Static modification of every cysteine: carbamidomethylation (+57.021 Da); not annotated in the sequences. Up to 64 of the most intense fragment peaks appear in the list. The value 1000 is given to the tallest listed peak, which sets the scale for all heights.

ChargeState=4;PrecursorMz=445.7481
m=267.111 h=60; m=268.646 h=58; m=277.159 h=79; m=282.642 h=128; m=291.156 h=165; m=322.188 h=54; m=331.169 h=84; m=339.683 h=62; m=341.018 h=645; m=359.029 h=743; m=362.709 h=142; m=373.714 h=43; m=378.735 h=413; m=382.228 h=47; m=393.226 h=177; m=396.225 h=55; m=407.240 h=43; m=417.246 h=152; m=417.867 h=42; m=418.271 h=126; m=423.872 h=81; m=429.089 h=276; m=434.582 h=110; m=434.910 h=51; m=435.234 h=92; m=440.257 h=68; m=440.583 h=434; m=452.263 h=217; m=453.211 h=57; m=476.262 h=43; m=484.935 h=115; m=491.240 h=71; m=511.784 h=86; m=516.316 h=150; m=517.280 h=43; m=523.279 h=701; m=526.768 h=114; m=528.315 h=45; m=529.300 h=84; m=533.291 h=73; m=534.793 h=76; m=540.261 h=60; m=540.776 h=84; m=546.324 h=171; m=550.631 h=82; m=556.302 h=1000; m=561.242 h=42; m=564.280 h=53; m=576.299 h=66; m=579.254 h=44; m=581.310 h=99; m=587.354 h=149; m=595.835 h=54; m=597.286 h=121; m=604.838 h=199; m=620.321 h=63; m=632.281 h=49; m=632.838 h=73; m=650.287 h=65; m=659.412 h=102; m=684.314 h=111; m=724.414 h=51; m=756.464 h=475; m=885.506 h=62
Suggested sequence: LVDREVSKEHAVIER, firm
Chemical formula: C76H130N24O25; Precursor mass error: -0.3 ppm; Intensity explained: 27%; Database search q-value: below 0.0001; Protein: Adenylate cyclase (MXAN_3956, Q1D5D7); Neutral mass: 1778.963 Da; Order taken from the database: R4-V6, S7-E9, I13-R15
Interpreted peaks:
  417.246 y3
  516.316 y4
  587.354 y5
  724.414 y6
  362.709 y6^2
  534.793 y9^2
  484.935 y12^3
  523.279 y13^3
  556.302 y14^3
  632.838 b11^2
Further peaks fit a co-eluting peptide: AEHGPSASGM[+15.9949]AFR (3+), giving y2 322.188, y3 393.226, y4 540.261, b6 579.254, y5 597.286, b7 650.287, y6 684.314

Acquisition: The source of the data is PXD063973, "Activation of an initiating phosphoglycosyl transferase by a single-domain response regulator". Biological source: Myxococcus xanthus DK 1622. Recorded for this sample: strain: DK1622 background; material: cells. Digest: trypsin. Run on Orbitrap Exploris 480, fragmented with HCD.